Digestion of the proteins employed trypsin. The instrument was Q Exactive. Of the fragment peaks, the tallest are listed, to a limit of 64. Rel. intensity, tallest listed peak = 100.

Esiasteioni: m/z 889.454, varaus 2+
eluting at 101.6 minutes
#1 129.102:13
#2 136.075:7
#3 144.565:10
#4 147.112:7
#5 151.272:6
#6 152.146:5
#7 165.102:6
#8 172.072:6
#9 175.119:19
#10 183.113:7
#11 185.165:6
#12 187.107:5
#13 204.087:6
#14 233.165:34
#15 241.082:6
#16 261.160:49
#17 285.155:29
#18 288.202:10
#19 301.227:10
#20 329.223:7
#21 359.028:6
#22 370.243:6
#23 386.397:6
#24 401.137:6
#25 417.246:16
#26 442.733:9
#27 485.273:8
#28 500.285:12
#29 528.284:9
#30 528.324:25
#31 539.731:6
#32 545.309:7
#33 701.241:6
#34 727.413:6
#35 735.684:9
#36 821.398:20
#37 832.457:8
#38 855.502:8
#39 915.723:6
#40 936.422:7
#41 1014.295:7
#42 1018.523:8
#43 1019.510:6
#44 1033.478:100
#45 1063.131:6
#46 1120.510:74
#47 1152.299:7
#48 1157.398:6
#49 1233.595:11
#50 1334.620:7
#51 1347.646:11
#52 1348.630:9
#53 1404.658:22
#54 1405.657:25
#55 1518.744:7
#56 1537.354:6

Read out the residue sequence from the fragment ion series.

Precursor at m/z 889.454 and 2+, hence neutral mass 1776.893 Da.

Starting from water plus a proton (19.018), the y series reads from the C-terminus:
y1 175.119: +156.101 = R
y2 288.202: +113.083 = L/I
y3 417.246: +129.044 = E
y? 821.398: +404.152 = an open gap
y? 936.422: +115.024 = D
y? 1033.478: +97.056 = P
y? 1120.510: +87.032 = S
y? 1233.595: +113.085 = L/I
y? 1347.646: +114.051 = N
y? 1404.658: +57.012 = G
Remaining mass between the last y ion and MH+: 373.24 = an open gap

The b ions, taken from the N-terminus, build up from a proton (1.007):
b2 261.160: +260.153 = a gap that fits F + L/I (order open)
b? 545.309: +284.149 = a gap that fits Q + R (order open)

Given the precursor mass, the b ion at 261.160 and the y ion at 1404.658 break bonds that are 113.09 apart: L/I

The steps fix (260.153 Da)LGNLSPD(404.152 Da)ELR, where a mass stands for residues that they leave open. Leu and Ile weigh the same, so both are written L.

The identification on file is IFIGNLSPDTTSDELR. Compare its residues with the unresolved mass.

The gap of 260.153 is IF, calculated 260.152.
The gap of 404.152 is TTSD, calculated 404.154.
The peptide's calculated mass is 1776.889 Da.

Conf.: firm, 99%
Fragment matches: int GN at 172.07; y1+ at 175.12; a2+ at 233.17; b2+ at 261.16; int IGN at 285.16; y2+ at 288.20; y3+ at 417.25; b5-NH3+ at 528.28; b5+ at 545.31; b7-H2O+ at 727.41; y7+ at 821.40; y8+ at 936.42; y9+ at 1033.48; y10+ at 1120.51; y11+ at 1233.60; y12+ at 1347.65; y13+ at 1404.66; y13+ isotope at 1405.66